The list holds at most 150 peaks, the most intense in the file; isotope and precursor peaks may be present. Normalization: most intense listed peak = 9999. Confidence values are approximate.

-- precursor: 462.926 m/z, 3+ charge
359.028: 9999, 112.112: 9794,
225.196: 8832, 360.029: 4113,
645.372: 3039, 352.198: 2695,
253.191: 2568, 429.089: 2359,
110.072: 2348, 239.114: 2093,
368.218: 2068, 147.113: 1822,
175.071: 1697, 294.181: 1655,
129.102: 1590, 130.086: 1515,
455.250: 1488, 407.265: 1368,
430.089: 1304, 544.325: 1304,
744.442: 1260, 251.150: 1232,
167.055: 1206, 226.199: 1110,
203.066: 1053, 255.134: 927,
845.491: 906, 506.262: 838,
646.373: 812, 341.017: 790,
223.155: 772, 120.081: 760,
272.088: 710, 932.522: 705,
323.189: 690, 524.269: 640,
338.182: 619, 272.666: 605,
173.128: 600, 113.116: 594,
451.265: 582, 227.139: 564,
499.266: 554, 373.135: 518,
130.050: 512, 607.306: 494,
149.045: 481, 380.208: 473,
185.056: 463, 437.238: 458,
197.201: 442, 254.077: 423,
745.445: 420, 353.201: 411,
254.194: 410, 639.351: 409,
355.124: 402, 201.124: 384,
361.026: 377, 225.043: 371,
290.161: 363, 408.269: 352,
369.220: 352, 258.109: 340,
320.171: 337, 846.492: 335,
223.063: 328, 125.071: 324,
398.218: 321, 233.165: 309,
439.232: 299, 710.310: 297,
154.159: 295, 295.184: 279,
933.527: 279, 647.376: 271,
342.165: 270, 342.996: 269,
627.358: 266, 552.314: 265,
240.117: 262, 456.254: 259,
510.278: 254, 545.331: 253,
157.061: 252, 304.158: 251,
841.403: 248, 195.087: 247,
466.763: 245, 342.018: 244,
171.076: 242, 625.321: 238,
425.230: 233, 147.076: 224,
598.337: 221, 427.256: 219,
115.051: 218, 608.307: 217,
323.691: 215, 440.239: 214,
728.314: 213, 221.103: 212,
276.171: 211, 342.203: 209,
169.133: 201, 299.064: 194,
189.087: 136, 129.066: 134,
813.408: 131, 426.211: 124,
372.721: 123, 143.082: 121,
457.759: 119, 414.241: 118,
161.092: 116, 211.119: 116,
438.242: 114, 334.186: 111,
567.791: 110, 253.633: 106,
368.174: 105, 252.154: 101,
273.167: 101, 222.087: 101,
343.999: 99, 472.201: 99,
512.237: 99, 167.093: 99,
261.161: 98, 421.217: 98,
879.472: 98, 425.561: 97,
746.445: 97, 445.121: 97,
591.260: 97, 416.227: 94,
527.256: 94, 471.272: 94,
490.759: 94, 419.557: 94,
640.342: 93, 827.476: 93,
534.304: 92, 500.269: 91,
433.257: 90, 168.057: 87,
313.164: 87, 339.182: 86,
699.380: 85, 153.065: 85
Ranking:
  [Delta:H(2)C(2)]-LLDSSTVTHLFK (good)
Modified residues: an acetaldehyde adduct on the N-terminus; From protein: Proteasome subunit alpha type-6 (PSMA6, P60900); Location: 60-71; Protein's organism: Homo sapiens; Precursor neutral mass: 1385.756 Da; Stretches of unproven order: L1-L2
Peak assignments: 112.112 (a1) | 225.196 (a2) | 645.372 (y5) | 352.198 (internal THL) | 253.191 (b2) | 110.072 (imm. H) | 239.114 (internal TH) | 368.218 (b3) | 147.113 (y1) | 175.071 (internal SS) | 294.181 (y2) | 129.102 (y1-H2O) | 130.086 (y1-NH3) | 455.250 (b4) | 407.265 (y3) | 544.325 (y4) | 744.442 (y6) | 251.150 (internal HL) | 226.199 (a2+i) | 203.066 (internal DS) | 845.491 (y7) | 646.373 (y5+i) | 223.155 (internal HL-CO) | 120.081 (imm. F) | 932.522 (y8) | 323.189 (y5^2) | 524.269 (b5-H2O) | 338.182 (internal VTH) | 272.666 (y4^2) | 173.128 (internal TV-CO) | 113.116 (a1+i) | 451.265 (internal VTHL) | 499.266 (internal THLF) | 185.056 (internal DS-H2O) | 437.238 (b4-H2O) | 745.445 (y6+i) | 353.201 (internal THL+i) | 254.194 (b2+i) | 201.124 (internal TV) | 408.269 (y3+i) | 369.220 (b3+i) | 320.171 (internal VTH-H2O) | 846.492 (y7+i) | 398.218 (internal HLF) | 233.165 (internal LF-CO) | 439.232 (internal TVTH) | 295.184 (y2+i) | 933.527 (y8+i) | 647.376 (y5+2i) | 627.358 (y5-H2O) | 240.117 (internal TH+i) | 456.254 (b4+i) | 510.278 (y9^2) | 545.331 (y4+i) | 157.061 (internal SS-H2O) | 466.763 (y8^2) | 171.076 (internal ST-H2O) | 625.321 (b6-H2O) | 147.076 (internal SS-CO) | 427.256 (a4) | 323.691 (y5^2+i) | 221.103 (internal TH-H2O) | 276.171 (y2-H2O) | 189.087 (internal ST) | 372.721 (y6^2) | 457.759 (y8-H2O^2) | 414.241 (y7-H2O^2) | 161.092 (internal ST-CO) | 211.119 (internal TH-CO) | 438.242 (b4-H2O+i) | 334.186 (internal THL-H2O) | 567.791 (y10^2) | 252.154 (internal HL+i) | 273.167 (y4^2+i) | 261.161 (internal LF) | 746.445 (y6+2i) | 490.759 (b9^2) | 827.476 (y7-H2O) | 500.269 (internal THLF+i) | 339.182 (internal VTH+i)

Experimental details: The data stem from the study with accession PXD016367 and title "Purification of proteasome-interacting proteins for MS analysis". Sample species: Homo sapiens. Conditions of this sample: strain: HCT116; material: cells; genotype: PSMD6-EGFP-3xFLAG knock-in (homozygous); treatment: formaldehyde cross-linking 0.2%; extract: anti-FLAG pull-down, FLAG peptide elution. Proteins were cut into peptides with trypsin. Recorded with HCD fragmentation (instrument: Q Exactive).